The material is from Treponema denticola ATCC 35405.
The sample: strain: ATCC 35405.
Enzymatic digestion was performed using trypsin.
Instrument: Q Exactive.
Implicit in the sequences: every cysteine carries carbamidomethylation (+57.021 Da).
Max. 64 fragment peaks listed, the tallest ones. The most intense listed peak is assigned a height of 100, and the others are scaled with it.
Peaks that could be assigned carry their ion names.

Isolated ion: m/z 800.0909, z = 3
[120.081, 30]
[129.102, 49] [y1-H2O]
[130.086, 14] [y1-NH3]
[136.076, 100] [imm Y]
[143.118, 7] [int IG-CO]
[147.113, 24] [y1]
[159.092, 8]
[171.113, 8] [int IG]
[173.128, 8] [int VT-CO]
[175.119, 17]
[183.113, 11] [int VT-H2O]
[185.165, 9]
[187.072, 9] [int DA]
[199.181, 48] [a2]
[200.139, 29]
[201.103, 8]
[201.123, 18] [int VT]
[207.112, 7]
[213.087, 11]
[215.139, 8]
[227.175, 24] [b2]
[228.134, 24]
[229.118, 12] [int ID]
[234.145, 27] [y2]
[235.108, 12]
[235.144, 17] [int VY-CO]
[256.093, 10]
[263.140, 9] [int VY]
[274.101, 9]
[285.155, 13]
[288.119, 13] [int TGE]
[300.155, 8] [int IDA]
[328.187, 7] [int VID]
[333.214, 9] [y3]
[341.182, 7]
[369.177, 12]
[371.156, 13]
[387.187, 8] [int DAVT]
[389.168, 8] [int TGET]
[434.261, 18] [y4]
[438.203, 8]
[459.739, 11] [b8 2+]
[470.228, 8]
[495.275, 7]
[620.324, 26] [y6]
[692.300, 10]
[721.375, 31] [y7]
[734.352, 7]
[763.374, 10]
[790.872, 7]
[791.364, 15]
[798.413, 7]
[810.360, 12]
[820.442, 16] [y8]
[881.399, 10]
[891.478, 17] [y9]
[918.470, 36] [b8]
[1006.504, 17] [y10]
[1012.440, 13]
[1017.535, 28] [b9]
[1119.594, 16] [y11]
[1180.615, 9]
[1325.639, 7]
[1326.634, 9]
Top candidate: IIGYKDNNVYVIDAVTGETVSK (confidence 0.99)
Modified residues: none
Elemental formula: C107H172N26O36
Mass error: +3.4 ppm
Bond coverage: 13 of 21
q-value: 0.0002
Source protein: WD40 repeat domain-containing protein (TDE_2184, Q73KN3)